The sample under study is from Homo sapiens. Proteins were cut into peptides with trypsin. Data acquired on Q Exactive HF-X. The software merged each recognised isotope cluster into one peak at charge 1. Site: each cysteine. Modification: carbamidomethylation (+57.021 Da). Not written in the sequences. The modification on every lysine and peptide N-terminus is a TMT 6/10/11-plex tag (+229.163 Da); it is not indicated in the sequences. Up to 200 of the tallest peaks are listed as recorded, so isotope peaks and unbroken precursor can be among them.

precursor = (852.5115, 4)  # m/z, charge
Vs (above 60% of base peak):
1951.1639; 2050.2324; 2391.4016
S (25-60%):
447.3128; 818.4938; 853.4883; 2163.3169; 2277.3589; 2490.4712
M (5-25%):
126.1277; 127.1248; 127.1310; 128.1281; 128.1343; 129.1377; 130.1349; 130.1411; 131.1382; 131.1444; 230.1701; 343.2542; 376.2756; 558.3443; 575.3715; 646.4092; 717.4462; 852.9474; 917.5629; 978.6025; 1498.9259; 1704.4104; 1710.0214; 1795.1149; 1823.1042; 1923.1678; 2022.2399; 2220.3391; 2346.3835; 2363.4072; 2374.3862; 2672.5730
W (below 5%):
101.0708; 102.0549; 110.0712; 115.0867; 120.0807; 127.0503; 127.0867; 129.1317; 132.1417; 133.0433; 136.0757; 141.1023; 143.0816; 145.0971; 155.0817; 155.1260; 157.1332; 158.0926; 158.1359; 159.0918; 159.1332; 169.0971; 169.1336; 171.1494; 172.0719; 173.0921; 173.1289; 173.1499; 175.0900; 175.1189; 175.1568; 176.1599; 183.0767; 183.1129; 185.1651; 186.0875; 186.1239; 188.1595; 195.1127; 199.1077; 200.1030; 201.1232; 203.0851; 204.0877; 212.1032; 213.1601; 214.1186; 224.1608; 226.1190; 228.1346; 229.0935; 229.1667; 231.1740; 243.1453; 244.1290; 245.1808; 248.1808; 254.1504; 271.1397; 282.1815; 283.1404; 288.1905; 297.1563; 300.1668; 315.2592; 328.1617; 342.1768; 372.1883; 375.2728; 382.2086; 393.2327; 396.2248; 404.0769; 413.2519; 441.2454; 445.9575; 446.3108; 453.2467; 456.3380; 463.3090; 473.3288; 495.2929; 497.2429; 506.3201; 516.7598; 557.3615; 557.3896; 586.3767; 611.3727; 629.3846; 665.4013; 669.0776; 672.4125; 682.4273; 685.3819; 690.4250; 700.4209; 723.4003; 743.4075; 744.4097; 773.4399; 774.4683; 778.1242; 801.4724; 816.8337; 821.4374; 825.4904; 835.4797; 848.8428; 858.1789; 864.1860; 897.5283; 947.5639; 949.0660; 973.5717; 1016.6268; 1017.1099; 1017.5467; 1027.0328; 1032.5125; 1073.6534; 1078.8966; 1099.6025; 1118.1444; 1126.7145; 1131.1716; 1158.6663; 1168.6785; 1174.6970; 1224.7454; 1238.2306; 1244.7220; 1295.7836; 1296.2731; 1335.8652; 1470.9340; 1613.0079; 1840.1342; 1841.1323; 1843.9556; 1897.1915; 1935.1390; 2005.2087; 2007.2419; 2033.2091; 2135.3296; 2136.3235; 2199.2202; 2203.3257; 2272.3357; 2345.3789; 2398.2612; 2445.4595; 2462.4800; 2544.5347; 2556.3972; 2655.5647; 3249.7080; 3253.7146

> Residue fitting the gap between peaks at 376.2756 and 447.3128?
The gap comes to 71.0372. The residue that fits is alanine (A), residue mass 71.0371.

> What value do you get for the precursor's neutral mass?
With 1.00728 as the proton mass, (m/z − 1.00728) × 4 = 3406.017 Da.

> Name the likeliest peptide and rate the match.
YIKDKYPNLQVIGGNVVTAAQAK (firm, 99%)

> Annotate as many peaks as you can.
m/z 101.0708: immonium Q
m/z 115.0867: int AA-CO
m/z 126.1277: reporter
m/z 127.1248: reporter
m/z 127.1310: reporter
m/z 128.1281: reporter
m/z 128.1343: reporter
m/z 129.1317: reporter
m/z 129.1377: reporter
m/z 130.1349: reporter
m/z 130.1411: reporter
m/z 131.1382: reporter
m/z 131.1444: reporter
m/z 132.1417: reporter isotope
m/z 136.0757: immonium Y
m/z 143.0816: int AA
m/z 145.0971: int TA-CO
m/z 155.0817: int TA-H2O
m/z 172.0719: int GN
m/z 173.0921: int TA
m/z 173.1289: int VT-CO
m/z 183.1129: int VT-H2O
m/z 185.1651: int VI-CO
m/z 186.1239: int NV-CO
m/z 200.1030: int AQ
m/z 201.1232: int VT
m/z 212.1032: int PN
m/z 213.1601: int VI
m/z 214.1186: int NV
m/z 224.1608: y2++
m/z 226.1190: int TAA-H2O
m/z 228.1346: int NL
m/z 229.0935: int GGN
m/z 230.1701: cleaved tag
m/z 231.1740: cleaved tag isotope
m/z 244.1290: int TAA
m/z 271.1397: int GNV
m/z 288.1905: y3++
m/z 328.1617: int GGNV
m/z 342.1768: int IGGN
m/z 372.1883: int TAAQ
m/z 376.2756: y1
m/z 393.2327: b1
m/z 445.9575: b5+++
m/z 447.3128: y2
m/z 453.2467: int PNLQ
m/z 506.3201: b2
m/z 557.3615: y3-H2O
m/z 558.3443: y3-NH3
m/z 575.3715: y3
m/z 586.3767: int IKD
m/z 629.3846: y4-NH3
m/z 646.4092: y4
m/z 665.4013: int PNLQVI
m/z 700.4209: y5-NH3
m/z 717.4462: y5
m/z 801.4724: y6-NH3
m/z 818.4938: y6
m/z 897.5283: b18+++
m/z 917.5629: y7
m/z 978.6025: b4
m/z 1016.6268: y8
m/z 1017.1099: b11-NH3++
m/z 1073.6534: b12-NH3++
m/z 1244.7220: y11
m/z 1335.8652: b5
m/z 1470.9340: a6
m/z 1498.9259: b6
m/z 1710.0214: b8
m/z 1795.1149: a9
m/z 1823.1042: b9
m/z 1923.1678: a10
m/z 1951.1639: b10
m/z 2022.2399: a11
m/z 2033.2091: b11-NH3
m/z 2050.2324: b11
m/z 2135.3296: a12
m/z 2136.3235: a12 isotope
m/z 2163.3169: b12
m/z 2203.3257: b13-NH3
m/z 2220.3391: b13
m/z 2277.3589: b14
m/z 2363.4072: a15
m/z 2374.3862: b15-NH3
m/z 2391.4016: b15
m/z 2462.4800: a16
m/z 2490.4712: b16
m/z 2672.5730: b18-H2O